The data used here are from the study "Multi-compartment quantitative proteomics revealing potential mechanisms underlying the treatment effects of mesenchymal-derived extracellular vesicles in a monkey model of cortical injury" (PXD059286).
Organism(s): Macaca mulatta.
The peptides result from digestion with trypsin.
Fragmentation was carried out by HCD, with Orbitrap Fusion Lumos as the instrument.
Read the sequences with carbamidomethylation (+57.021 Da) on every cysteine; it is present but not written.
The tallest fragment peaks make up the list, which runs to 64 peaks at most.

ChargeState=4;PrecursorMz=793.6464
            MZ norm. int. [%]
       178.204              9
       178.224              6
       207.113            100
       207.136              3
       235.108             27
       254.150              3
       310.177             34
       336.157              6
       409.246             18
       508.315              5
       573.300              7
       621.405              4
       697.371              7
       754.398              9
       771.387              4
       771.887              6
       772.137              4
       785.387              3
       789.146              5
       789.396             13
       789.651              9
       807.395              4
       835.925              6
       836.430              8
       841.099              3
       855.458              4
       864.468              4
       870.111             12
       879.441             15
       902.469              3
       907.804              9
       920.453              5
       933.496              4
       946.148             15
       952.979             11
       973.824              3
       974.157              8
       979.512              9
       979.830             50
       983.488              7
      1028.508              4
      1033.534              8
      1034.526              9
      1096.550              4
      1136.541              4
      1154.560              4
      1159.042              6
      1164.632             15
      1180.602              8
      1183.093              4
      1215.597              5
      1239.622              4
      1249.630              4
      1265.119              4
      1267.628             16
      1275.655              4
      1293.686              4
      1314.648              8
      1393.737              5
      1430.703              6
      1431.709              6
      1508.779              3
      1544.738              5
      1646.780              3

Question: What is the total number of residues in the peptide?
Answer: 27 amino acid residues.

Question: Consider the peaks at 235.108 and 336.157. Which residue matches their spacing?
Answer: The interval measures 101.049 and matches threonine (T), residue mass 101.048.

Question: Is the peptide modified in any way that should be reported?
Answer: No, none to report.

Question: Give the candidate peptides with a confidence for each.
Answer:
#1 AYTDLSRPYSLFSYNTQGKDNELVVYK - very strong, 99%

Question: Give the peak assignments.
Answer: 207.113 (a2+); 235.108 (b2+); 310.177 (y2+); 336.157 (b3+); 409.246 (y3+); 508.315 (y4+); 621.405 (y5+); 697.371 (y12++); 754.398 (y13++); 789.146 (p-H2O++++); 789.396 (p-NH3++++); 789.651 (p-NH3++++ isotope); 807.395 (b7+); 835.925 (y14++); 836.430 (y14++ isotope); 841.099 (y21+++); 870.111 (y22+++); 879.441 (y15++); 907.804 (y23+++); 946.148 (y24+++); 952.979 (y16++); 979.512 (y8+); 979.830 (y25+++); 1136.541 (b10-H2O+); 1154.560 (b10+); 1164.632 (y10+); 1183.093 (y20++); 1249.630 (b11-H2O+); 1267.628 (b11+); 1275.655 (y11-NH3+); 1393.737 (y12+); 1431.709 (b25++); 1646.780 (b14-H2O+)

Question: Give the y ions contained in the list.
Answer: y2, y3, y4, y5, y8, y10, y12, y13, y14, y15, y16, y20, y21, y22, y23, y24 and y25.

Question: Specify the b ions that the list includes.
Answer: b2, b3, b7, b10, b11 and b25.

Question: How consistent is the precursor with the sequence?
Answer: Calculated m/z: 793.6463; error: +0.1 ppm.